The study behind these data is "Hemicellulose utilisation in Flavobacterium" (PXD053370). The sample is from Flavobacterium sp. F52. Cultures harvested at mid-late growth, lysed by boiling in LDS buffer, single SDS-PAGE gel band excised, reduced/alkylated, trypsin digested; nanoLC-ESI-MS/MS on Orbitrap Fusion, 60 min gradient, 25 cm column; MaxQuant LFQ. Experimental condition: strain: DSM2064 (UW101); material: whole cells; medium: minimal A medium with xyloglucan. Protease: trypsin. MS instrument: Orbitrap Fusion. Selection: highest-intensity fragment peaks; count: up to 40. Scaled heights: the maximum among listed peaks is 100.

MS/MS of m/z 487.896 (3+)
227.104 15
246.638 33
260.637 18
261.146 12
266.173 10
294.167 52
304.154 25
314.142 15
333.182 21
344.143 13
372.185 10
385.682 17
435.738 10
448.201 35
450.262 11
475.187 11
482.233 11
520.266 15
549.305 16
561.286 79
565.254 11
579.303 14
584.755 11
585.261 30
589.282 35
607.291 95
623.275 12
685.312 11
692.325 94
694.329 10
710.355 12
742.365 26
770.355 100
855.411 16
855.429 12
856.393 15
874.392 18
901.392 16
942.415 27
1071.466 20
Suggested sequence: RHPESYMLDDAK 70% / RHPESYMIDDAK 30%
These differ only by I and L, which have the same mass.
Measured neutral mass: 1460.666 Da
Matched peaks under the best match: 333.182 [y_3], 448.201 [y_4], 561.286 [y_5], 692.325 [y_6], 942.415 [y_8], 1071.466 [y_9], 584.755 [y_10^2], 294.167 [b_2], 520.266 [b_4], 260.637 [b_4^2], 607.291 [b_5], 304.154 [b_5^2], 770.355 [b_6], 385.682 [b_6^2], 901.392 [b_7], 565.254 [b_9^2], 589.282 [b_5-18], 266.173 [a_2], 742.365 [a_6], 227.104 [PE internal], 344.143 [LDD internal], 475.187 [MLDD internal]